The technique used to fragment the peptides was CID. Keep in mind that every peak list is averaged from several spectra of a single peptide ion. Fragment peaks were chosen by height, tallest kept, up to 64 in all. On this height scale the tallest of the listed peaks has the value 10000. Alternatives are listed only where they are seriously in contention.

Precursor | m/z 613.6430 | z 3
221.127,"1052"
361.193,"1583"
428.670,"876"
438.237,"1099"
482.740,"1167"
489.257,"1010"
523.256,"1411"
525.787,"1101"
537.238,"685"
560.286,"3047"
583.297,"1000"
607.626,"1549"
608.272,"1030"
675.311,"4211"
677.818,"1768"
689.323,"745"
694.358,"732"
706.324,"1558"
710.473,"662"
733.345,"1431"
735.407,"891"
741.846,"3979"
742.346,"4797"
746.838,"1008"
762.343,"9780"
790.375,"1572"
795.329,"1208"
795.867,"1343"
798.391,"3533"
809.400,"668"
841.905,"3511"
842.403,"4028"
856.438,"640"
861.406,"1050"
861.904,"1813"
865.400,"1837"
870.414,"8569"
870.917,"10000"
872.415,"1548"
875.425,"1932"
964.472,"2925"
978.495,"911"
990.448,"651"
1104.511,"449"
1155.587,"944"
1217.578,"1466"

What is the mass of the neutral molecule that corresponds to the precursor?
1837.907 Da [(m/z − 1.00728) × 3].

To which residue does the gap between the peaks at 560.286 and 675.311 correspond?
The gap amounts to 115.025; the matching residue is aspartate (D) at residue mass 115.027.

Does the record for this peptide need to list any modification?
No, none to report.

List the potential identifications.
VGSLAGHLNDLSDAQWR
Estimated probability: 99%
Competing matches: nothing close

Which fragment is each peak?
* 361.193 = y2+
* 482.740 = b10++
* 489.257 = y3+
* 560.286 = y4+
* 607.626 = precursor-H2O+++
* 675.311 = y5+
* 677.818 = y11++
* 706.324 = y12++
* 733.345 = y13-NH3++
* 735.407 = b8+
* 741.846 = y13++
* 742.346 = y13++ isotope
* 762.343 = y6+
* 798.391 = y14++
* 841.905 = y15++
* 842.403 = y15++ isotope
* 861.406 = y16-H2O++
* 861.904 = y16-NH3++
* 870.414 = y16++
* 870.917 = y16++ isotope
* 875.425 = y7+
* 964.472 = b10+
* 990.448 = y8+
* 1217.578 = y10+

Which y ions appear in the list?
y2, y3, y4, y5, y6, y7, y8, y10, y11, y12, y13, y14, y15 and y16.

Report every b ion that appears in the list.
b8 and b10.

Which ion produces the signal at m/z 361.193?
The peak at m/z 361.193 is y2+: the last 2 residues (WR), charge 1+.